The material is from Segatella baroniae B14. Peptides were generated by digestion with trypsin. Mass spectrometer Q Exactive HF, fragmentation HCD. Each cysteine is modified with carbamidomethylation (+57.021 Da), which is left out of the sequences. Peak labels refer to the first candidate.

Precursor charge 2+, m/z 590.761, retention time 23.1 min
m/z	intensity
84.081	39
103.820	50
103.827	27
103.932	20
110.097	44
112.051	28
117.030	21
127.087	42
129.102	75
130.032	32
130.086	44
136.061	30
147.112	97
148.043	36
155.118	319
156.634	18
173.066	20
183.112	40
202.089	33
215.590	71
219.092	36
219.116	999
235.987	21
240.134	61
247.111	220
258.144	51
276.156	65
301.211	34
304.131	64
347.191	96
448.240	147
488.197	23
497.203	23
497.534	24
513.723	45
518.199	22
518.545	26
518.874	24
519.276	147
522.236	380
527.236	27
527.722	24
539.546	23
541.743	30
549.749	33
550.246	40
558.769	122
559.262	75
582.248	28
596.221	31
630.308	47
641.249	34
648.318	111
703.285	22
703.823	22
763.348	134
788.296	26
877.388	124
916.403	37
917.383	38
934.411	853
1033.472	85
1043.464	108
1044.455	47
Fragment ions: 84.081 imm(K-NH3) | 129.102 y1-H2O | 130.086 y1-NH3 | 147.112 y1 | 183.112 b2-CH4SO | 219.116 a2 | 240.134 b3-CH4SO | 247.111 b2 | 258.144 y2-H2O | 276.156 y2 | 304.131 b3 | 347.191 y3 | 448.240 y4 | 519.276 y5 | 582.248 precursor-NH3++ | 630.308 y6-H2O | 648.318 y6 | 763.348 y7 | 877.388 y8 | 916.403 y9-H2O | 917.383 y9-NH3 | 934.411 y9 | 1033.472 y10
Peptide call: M[Oxidation]VGNDEATAEK
Estimated confidence: firm, 99%
Alternative assignments: none found
Formula: C46H77N13O21S
Calculated monoisotopic mass: 1179.5078 Da
Share of listed intensity explained: 63%
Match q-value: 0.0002
Protein match: Endopeptidase PepO (pepO, D8DW82)
Position in protein: 206-216